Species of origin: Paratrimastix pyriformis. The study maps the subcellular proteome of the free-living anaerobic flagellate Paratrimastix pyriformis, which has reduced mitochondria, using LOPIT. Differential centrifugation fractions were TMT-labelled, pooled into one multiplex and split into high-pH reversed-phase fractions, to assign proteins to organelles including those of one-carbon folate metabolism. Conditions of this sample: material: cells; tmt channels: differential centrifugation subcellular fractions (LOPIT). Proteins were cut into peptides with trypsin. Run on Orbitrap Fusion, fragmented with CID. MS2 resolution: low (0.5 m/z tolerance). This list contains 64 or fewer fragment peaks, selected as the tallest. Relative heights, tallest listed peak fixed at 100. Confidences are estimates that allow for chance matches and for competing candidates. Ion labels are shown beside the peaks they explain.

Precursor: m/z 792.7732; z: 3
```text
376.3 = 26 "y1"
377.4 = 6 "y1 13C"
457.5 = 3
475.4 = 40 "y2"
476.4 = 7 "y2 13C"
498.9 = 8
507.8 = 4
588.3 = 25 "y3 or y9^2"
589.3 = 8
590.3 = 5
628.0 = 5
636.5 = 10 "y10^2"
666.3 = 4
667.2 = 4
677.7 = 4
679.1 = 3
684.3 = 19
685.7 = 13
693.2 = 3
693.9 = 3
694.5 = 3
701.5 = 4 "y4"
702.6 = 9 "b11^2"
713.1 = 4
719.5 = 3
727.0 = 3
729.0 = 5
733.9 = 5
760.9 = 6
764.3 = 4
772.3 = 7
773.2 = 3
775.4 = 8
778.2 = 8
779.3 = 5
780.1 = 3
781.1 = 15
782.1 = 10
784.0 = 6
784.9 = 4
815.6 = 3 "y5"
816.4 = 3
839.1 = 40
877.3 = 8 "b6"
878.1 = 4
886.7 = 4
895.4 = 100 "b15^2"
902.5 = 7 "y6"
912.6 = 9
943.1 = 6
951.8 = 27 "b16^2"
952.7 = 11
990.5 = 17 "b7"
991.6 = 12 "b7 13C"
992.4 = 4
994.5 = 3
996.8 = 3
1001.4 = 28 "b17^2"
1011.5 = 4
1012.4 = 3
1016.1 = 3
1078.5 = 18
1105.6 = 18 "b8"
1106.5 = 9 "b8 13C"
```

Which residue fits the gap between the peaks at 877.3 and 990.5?
The match is leucine or isoleucine (L/I): gap 113.2, residue mass 113.1.

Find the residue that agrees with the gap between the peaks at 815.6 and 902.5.
Measured gap 86.9 versus residue mass 87.0: a match to serine (S).

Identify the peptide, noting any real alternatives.
[+229.1629]-SIC[+57.0215]GMVIDPNSASNLLVK[+229.1629] (confidence 99%)

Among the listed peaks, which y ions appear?
y1, y2, y4, y5, y6 and y10.

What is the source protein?
Uncharacterized protein (PAPYR_7484, A0ABQ8UD26), residues 116 to 133.